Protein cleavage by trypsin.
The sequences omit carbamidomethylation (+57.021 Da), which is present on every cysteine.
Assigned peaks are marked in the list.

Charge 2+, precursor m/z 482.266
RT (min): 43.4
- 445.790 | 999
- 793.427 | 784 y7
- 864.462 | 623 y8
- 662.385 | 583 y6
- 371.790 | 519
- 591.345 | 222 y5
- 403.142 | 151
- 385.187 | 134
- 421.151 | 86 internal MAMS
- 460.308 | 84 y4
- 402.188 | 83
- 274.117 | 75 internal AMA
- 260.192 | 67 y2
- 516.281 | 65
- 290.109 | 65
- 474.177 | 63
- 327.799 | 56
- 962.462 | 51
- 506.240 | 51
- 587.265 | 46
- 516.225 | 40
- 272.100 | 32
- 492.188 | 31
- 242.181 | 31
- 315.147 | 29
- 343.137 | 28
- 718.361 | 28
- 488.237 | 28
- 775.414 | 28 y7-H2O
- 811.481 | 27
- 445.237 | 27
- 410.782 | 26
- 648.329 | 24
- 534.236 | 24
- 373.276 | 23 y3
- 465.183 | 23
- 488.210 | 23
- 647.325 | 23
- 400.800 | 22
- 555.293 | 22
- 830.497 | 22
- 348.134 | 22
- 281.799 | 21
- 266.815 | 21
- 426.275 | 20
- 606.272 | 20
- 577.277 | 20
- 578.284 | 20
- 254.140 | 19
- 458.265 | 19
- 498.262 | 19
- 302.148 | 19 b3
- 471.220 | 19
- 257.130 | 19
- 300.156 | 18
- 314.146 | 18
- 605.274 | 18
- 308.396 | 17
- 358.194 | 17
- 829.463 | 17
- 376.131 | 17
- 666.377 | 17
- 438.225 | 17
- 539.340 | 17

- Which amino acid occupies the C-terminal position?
  It is lysine (K).

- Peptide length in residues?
  The peptide has 9 residues.

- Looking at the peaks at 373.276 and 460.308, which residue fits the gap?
  Delta = 87.032; match: serine (S) (residue mass 87.032).

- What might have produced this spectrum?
  - VAMAMSILK [0.99]

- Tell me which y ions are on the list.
  y2, y3, y4, y5, y6, y7 and y8.

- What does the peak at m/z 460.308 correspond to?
  That peak, m/z 460.308, is y4: the last 4 residues (SILK), charge 1+.

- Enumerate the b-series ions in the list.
  b3.

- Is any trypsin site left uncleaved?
  Missed sites: 0.